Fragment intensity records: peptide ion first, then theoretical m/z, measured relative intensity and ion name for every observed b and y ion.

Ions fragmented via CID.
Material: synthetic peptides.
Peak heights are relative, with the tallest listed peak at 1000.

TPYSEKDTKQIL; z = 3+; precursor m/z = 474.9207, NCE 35
```
199.108 = 126 "b2"
245.186 = 27 "y2"
251.173 = 7 "y4++"
301.697 = 1 "y5++"
353.674 = 10 "b6++"
359.211 = 12 "y6++"
362.171 = 34 "b3"
373.245 = 29 "y3"
411.187 = 122 "b7++"
423.258 = 56 "y7++"
449.203 = 46 "b4"
461.711 = 39 "b8++"
487.779 = 22 "y8++"
501.340 = 28 "y4"
525.759 = 75 "b9++"
531.295 = 229 "y9++"
578.246 = 30 "b5"
589.788 = 137 "b10++"
602.387 = 96 "y5"
612.827 = 1000 "y10++"
646.330 = 910 "b11++"
661.354 = 787 "y11++"
706.341 = 46 "b6"
717.414 = 69 "y6"
821.368 = 11 "b7"
845.509 = 6 "y7"
922.415 = 10 "b8"
974.552 = 1 "y8"
1050.510 = 6 "b9"
1061.584 = 2 "y9"
```

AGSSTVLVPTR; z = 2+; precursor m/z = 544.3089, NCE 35
```
175.119 = 8 "y1"
216.098 = 10 "b3"
276.167 = 11 "y2"
293.190 = 1 "y5++"
303.130 = 11 "b4"
342.724 = 1 "y6++"
373.219 = 1000 "y3"
393.248 = 2 "y7++"
404.178 = 55 "b5"
436.764 = 6 "y8++"
472.288 = 565 "y4"
480.280 = 16 "y9++"
503.246 = 282 "b6"
508.790 = 6 "y10++"
585.372 = 766 "y5"
616.330 = 280 "b7"
684.440 = 241 "y6"
715.398 = 566 "b8"
785.488 = 84 "y7"
812.451 = 11 "b9"
872.520 = 23 "y8"
913.499 = 11 "b10"
959.552 = 4 "y9"
```

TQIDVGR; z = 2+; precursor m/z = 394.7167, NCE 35
```
175.119 = 2 "y1"
230.114 = 529 "b2"
232.140 = 33 "y2"
280.164 = 2 "y5++"
331.209 = 61 "y3"
343.198 = 105 "b3"
344.193 = 36 "y6++"
446.236 = 241 "y4"
458.225 = 27 "b4"
557.293 = 11 "b5"
559.320 = 1000 "y5"
614.314 = 2 "b6"
687.378 = 4 "y6"
```

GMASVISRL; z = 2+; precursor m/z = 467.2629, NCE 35
```
132.102 = 7 "y1"
189.069 = 76 "b2"
260.106 = 65 "b3"
288.203 = 178 "y2"
294.197 = 5 "y5++"
347.138 = 77 "b4"
373.232 = 56 "y7++"
375.235 = 309 "y3"
401.716 = 910 "b8++"
438.752 = 18 "y8++"
446.207 = 396 "b5"
488.319 = 1000 "y4"
559.291 = 139 "b6"
587.388 = 161 "y5"
646.323 = 117 "b7"
674.420 = 202 "y6"
745.457 = 202 "y7"
802.424 = 469 "b8"
876.497 = 1 "y8"
```

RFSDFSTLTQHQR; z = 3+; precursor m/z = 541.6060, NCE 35
```
152.092 = 1 "y2++"
175.119 = 56 "y1"
196.108 = 1 "b3++"
220.622 = 74 "y3++"
253.622 = 3 "b4++"
284.651 = 17 "y4++"
303.178 = 289 "y2"
304.177 = 54 "b2"
327.156 = 19 "b5++"
370.672 = 22 "b6++"
391.717 = 147 "y6++"
421.196 = 14 "b7++"
440.236 = 531 "y3"
442.241 = 142 "y7++"
477.738 = 38 "b8++"
485.757 = 50 "y8++"
506.236 = 512 "b4"
528.261 = 195 "b9++"
559.291 = 327 "y9++"
568.295 = 451 "y4"
592.291 = 10 "b10++"
616.805 = 16 "y10++"
653.304 = 265 "b5"
660.820 = 256 "b11++"
669.343 = 1000 "y5"
724.849 = 234 "b12++"
733.855 = 103 "y12++"
740.336 = 187 "b6"
782.427 = 252 "y6"
841.384 = 459 "b7"
883.474 = 63 "y7"
954.468 = 179 "b8"
970.506 = 17 "y8"
1055.516 = 39 "b9"
1117.575 = 2 "y9"
1183.574 = 74 "b10"
1232.602 = 1 "y10"
1319.634 = 1 "y11"
1320.633 = 1 "b11"
```

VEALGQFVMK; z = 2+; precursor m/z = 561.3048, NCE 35
```
229.118 = 472 "b2"
278.153 = 97 "y2"
300.155 = 439 "b3"
355.189 = 2 "y6++"
377.222 = 50 "y3"
413.239 = 223 "b4"
470.261 = 39 "b5"
511.771 = 45 "y9++"
524.290 = 222 "y4"
598.320 = 52 "b6"
652.349 = 86 "y5"
709.370 = 950 "y6"
745.388 = 45 "b7"
822.454 = 317 "y7"
844.456 = 100 "b8"
893.491 = 1000 "y8"
975.497 = 108 "b9"
1022.534 = 37 "y9"
```

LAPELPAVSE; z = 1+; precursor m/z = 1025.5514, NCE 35
```
334.161 = 5 "y3"
405.198 = 1 "y4"
411.224 = 29 "b4"
502.251 = 592 "y5"
524.308 = 100 "b5"
615.335 = 138 "y6"
621.361 = 21 "b6"
692.398 = 103 "b7"
744.377 = 1 "y7"
791.466 = 899 "b8"
841.430 = 1000 "y8"
878.498 = 219 "b9"
912.467 = 19 "y9"
```

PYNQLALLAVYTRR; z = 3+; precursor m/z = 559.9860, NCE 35
```
175.119 = 6 "y1"
261.123 = 54 "b2"
298.169 = 3 "y4++"
331.220 = 1 "y2"
347.703 = 6 "y5++"
375.166 = 20 "b3"
383.222 = 2 "y6++"
432.268 = 6 "y3"
439.764 = 6 "y7++"
496.306 = 23 "y8++"
503.225 = 16 "b4"
531.825 = 90 "y9++"
588.367 = 112 "y10++"
595.331 = 7 "y4"
616.309 = 9 "b5"
652.396 = 139 "y11++"
687.346 = 6 "b6"
709.417 = 1000 "y12++"
752.420 = 10 "b13++"
765.437 = 2 "y6"
790.949 = 482 "y13++"
800.430 = 11 "b7"
878.521 = 1 "y7"
913.514 = 3 "b8"
984.551 = 4 "b9"
1083.620 = 2 "b10"
1417.827 = 1 "y12"
```

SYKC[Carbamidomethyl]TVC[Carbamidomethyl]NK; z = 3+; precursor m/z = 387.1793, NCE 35
```
131.081 = 2 "y2++"
147.113 = 20 "y1"
190.102 = 2 "b3++"
211.097 = 31 "y3++"
251.103 = 95 "b2"
260.631 = 25 "y4++"
261.156 = 40 "y2"
270.118 = 20 "b4++"
311.155 = 80 "y5++"
320.642 = 94 "b5++"
370.176 = 428 "b6++"
379.198 = 30 "b3"
391.170 = 5 "y6++"
421.186 = 1000 "y3"
450.191 = 24 "b7++"
455.218 = 760 "y7++"
507.213 = 39 "b8++"
520.255 = 132 "y4"
536.749 = 95 "y8++"
539.228 = 17 "b4"
621.302 = 15 "y5"
640.276 = 126 "b5"
739.344 = 12 "b6"
781.333 = 14 "y6"
899.375 = 1 "b7"
```

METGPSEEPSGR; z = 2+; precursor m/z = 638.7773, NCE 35
```
232.140 = 11 "y2"
261.090 = 158 "b2"
319.172 = 15 "y3"
337.659 = 2 "y6++"
362.138 = 108 "b3"
381.175 = 1 "y7++"
416.225 = 447 "y4"
419.159 = 70 "b4"
429.701 = 289 "y8++"
458.212 = 45 "y9++"
508.736 = 1000 "y10++"
516.212 = 10 "b5"
545.268 = 348 "y5"
573.257 = 52 "y11++"
603.244 = 33 "b6"
674.310 = 92 "y6"
732.287 = 86 "b7"
761.342 = 47 "y7"
858.395 = 456 "y8"
861.329 = 169 "b8"
915.417 = 391 "y9"
958.382 = 7 "b9"
1016.464 = 457 "y10"
1045.414 = 14 "b10"
1102.436 = 11 "b11"
1145.507 = 22 "y11"
```

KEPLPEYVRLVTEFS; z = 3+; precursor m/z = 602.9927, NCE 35
```
178.102 = 1 "b3++"
253.118 = 93 "y2"
258.145 = 9 "b2"
283.171 = 3 "b5++"
347.692 = 9 "b6++"
355.198 = 6 "b3"
382.161 = 19 "y3"
426.235 = 4 "y7++"
429.224 = 11 "b7++"
468.282 = 40 "b4"
478.758 = 16 "b8++"
483.209 = 176 "y4"
556.809 = 62 "b9++"
557.301 = 62 "y9++"
565.334 = 48 "b5"
582.277 = 29 "y5"
613.351 = 35 "b10++"
662.885 = 1000 "b11++"
670.348 = 7 "y11++"
694.377 = 19 "b6"
695.361 = 17 "y6"
713.409 = 275 "b12++"
775.417 = 34 "y13++"
777.930 = 968 "b13++"
839.938 = 24 "y14++"
851.462 = 824 "y7"
851.464 = 824 "b14++"
857.440 = 14 "b7"
950.531 = 3 "y8"
956.509 = 2 "b8"
1113.594 = 1 "y9"
1225.694 = 1 "b10"
1242.636 = 1 "y10"
1339.689 = 1 "y11"
1452.773 = 1 "y12"
```

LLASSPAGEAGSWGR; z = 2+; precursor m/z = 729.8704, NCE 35
```
227.175 = 42 "b2"
232.140 = 18 "y2"
298.213 = 40 "b3"
385.245 = 28 "b4"
410.191 = 2 "y8++"
418.220 = 41 "y3"
445.709 = 5 "y9++"
472.277 = 85 "b5"
494.236 = 107 "y10++"
505.252 = 39 "y4"
537.752 = 48 "y11++"
562.273 = 112 "y5"
569.329 = 6 "b6"
581.268 = 33 "y12++"
616.786 = 236 "y13++"
633.310 = 127 "y6"
640.366 = 27 "b7"
673.328 = 49 "y14++"
697.388 = 12 "b8"
762.353 = 39 "y7"
819.374 = 138 "y8"
826.430 = 47 "b9"
890.411 = 44 "y9"
897.468 = 41 "b10"
954.489 = 19 "b11"
987.464 = 1000 "y10"
1041.521 = 24 "b12"
1074.496 = 186 "y11"
1161.528 = 157 "y12"
1227.600 = 24 "b13"
1232.565 = 139 "y13"
1284.622 = 8 "b14"
1345.650 = 1 "y14"
```